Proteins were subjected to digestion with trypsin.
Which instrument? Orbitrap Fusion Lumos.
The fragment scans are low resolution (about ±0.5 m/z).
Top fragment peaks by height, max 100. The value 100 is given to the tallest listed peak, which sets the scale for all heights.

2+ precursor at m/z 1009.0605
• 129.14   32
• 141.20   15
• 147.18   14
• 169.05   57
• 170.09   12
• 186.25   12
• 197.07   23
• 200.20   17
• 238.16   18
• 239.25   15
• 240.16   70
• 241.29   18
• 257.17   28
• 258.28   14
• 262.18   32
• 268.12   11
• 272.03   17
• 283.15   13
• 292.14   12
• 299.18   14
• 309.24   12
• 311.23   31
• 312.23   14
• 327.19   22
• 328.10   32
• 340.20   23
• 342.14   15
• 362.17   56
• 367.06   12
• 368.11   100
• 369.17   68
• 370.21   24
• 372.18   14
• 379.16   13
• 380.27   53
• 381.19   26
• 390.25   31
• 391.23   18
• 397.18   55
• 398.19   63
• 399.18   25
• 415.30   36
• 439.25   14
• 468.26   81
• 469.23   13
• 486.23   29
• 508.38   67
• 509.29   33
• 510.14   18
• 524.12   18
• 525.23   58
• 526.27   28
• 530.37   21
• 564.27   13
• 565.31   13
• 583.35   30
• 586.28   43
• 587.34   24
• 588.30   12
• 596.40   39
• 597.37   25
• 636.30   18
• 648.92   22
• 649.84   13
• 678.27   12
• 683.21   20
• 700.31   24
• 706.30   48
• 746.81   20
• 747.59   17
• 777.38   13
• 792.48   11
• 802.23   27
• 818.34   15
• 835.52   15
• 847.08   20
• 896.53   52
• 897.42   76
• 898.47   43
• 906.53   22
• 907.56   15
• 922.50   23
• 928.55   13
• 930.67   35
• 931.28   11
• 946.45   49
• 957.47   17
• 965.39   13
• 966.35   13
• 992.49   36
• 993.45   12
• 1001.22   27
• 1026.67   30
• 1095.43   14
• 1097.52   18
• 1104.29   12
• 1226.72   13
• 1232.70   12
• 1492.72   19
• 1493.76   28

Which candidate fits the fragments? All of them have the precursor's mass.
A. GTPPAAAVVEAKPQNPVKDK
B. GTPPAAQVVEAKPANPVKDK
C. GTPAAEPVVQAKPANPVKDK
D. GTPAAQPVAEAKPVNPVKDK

GTPAAQPVAEAKPVNPVKDK, choice D.

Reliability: 0.99
Ions assigned: [(508.38, "b6-H2O"), (398.19, "b5"), (380.27, "b5-H2O"), (896.53, "y8"), (586.28, "y5"), (262.18, "y2"), (129.14, "y1-H2O"), (390.25, "y3"), (700.31, "y6"), (922.50, "b10"), (327.19, "b4"), (238.16, "b3-H2O"), (141.20, "b2-H2O"), (372.18, "y3-H2O"), (299.18, "a4"), (147.18, "y1"), (309.24, "b4-H2O")]